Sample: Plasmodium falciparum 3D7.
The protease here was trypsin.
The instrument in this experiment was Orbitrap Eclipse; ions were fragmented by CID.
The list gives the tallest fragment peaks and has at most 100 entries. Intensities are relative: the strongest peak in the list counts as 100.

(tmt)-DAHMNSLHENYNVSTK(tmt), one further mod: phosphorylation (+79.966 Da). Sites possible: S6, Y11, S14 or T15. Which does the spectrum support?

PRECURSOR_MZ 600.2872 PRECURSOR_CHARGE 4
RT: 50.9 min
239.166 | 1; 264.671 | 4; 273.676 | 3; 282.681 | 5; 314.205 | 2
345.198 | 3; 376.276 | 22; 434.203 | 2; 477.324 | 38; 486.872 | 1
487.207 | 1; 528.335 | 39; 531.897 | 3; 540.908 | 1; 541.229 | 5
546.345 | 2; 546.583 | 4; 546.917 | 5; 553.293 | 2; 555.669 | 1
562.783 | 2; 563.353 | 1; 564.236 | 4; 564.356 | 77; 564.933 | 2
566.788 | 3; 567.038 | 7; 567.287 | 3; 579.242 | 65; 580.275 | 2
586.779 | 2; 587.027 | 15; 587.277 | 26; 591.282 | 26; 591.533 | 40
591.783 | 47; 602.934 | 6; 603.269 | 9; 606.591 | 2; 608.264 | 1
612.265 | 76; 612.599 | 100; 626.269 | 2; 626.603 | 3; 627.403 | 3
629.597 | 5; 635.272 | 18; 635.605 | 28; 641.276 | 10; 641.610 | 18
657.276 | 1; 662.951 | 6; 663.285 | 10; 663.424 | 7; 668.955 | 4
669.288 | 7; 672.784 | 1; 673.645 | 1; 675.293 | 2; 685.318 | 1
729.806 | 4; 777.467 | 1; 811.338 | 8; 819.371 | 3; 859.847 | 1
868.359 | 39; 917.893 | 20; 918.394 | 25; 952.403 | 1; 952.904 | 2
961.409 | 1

The modification is assigned to S6: (tmt)-DAHMNS(ph)LHENYNVSTK(tmt). Ion evidence (b10³⁺ at 486.872, b9²⁺ at 672.784 and b10²⁺ at 729.806) fits S6, not Y11. There is a fit between y3 at 564.356, b12³⁺ at 579.242 and b13³⁺ at 612.265 and S6, and none between y3 at 564.356, b12³⁺ at 579.242 and b13³⁺ at 612.265 and S14. There is a fit between y3 at 564.356, b12³⁺ at 579.242 and b13³⁺ at 612.265 and S6, and none between y3 at 564.356, b12³⁺ at 579.242 and b13³⁺ at 612.265 and T15.

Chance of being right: 99%
Peak annotations:
b13³⁺ M+1	612.599
y3	564.356
b13³⁺	612.265
b12³⁺	579.242
b12²⁺	868.359
y2	477.324
b13²⁺ M+1	918.394
y1	376.276
b13²⁺	917.893
b14³⁺ M+1	641.610
b14³⁺	641.276
b11²⁺	811.338
y4	663.424
b11³⁺	541.229
y3²⁺	282.681
b10²⁺	729.806
b1	345.198
y3-H2O²⁺	273.676
b12-H3PO4²⁺	819.371
y3-H2O	546.345
b14-NH3²⁺	952.904
b3	553.293
b6-H3PO4²⁺	434.203
b9²⁺	672.784
b10³⁺ M+1	487.207
b14²⁺	961.409
b12-NH3²⁺	859.847
b10³⁺	486.872
y15³⁺	685.318
y5	777.467
b14-H2O²⁺	952.403
y2²⁺	239.166
b8²⁺	608.264